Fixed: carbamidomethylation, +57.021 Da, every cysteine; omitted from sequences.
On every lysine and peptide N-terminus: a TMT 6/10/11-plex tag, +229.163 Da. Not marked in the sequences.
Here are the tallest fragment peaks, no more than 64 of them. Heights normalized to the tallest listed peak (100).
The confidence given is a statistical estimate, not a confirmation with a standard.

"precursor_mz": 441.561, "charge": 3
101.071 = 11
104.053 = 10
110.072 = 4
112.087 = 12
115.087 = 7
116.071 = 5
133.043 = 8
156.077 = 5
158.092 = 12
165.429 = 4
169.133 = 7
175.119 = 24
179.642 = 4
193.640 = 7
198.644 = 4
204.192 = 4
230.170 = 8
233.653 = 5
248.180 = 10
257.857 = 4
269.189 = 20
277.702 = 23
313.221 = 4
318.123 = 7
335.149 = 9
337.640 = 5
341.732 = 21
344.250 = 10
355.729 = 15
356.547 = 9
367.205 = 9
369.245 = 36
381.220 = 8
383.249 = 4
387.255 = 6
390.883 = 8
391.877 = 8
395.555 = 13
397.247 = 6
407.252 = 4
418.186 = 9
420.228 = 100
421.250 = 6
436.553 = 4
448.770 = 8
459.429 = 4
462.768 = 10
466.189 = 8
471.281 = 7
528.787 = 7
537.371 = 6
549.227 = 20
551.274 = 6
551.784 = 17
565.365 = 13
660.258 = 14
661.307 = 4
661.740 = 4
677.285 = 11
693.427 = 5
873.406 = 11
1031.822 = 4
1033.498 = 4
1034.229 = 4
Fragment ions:
175.12: y1
335.15: y2
466.19: y3
193.64: b1^2+
355.73: b4^2+
158.09: y1-NH3
318.12: y2-NH3
549.23: y4-CH4SO
677.29: y5-CH4SO
873.41: y7-CH4SO
233.65: b2-NH3^2+
565.37: b3-NH3
693.43: b4-NH3
420.23: precursor-CH4SO^3+
101.07: imm(Q)
104.05: imm(M)
112.09: imm(R-NH3)
133.04: imm(C(cam))
230.17: tag ion
Best match: RPVQM[+15.9949]MCR (confidence 0.75); alternatively RPVQMM[+15.9949]CR (confidence 0.25)
Protein match: Leukocyte elastase inhibitor (Serpinb9, O08797); Location: 193-200; Taxon: Mus musculus; Neutral mass: 1321.661 Da

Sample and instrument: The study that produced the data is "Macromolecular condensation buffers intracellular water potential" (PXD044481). The sample is from Mus musculus. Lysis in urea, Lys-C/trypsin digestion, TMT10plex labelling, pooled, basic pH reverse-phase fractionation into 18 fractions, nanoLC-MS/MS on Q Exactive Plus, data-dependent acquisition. Recorded for this sample: material: primary lung fibroblasts; tmt channels: control, hypoosmotic, hyperosmotic, low temperature, high temperature (duplicates) mixed in one run. enzyme=trypsin. Note that fragmentation was by HCD.